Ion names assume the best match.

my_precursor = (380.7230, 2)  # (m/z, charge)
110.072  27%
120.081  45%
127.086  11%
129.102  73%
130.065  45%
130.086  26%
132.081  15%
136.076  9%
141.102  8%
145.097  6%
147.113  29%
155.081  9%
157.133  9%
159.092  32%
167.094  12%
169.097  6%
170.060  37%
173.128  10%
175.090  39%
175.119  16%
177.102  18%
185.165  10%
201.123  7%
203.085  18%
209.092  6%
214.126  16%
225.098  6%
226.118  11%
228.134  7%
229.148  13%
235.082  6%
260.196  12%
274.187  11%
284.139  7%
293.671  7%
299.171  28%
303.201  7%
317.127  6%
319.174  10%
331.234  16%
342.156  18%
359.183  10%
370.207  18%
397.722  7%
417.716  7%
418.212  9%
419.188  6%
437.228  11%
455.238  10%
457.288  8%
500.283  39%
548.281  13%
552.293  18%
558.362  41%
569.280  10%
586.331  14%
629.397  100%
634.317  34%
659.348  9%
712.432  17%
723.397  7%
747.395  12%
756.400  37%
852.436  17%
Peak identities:
147.113 y1 +K
260.196 y2 +I
331.234 y3 +A
558.362 y5 +NI
629.397 y6 +A
203.085 b2 +MA
317.127 b3 +N
129.102 y1-H2O
130.086 y1-NH3
175.090 a2
299.171 int ANI
370.207 int ANIA
Rank 1: MANIAIK
Reliability: possible, 45%
Runners-up: MANALLK (unlikely, 30%); MAANLIK (unlikely, 15%)
The fragments do not clearly separate these candidates.

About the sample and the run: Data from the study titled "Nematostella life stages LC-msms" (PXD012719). The sample originates from Nematostella vectensis. Digestion enzyme: trypsin. For these measurements the instrument was Q Exactive. Charge deconvolution was applied to those fragments whose charge was readable.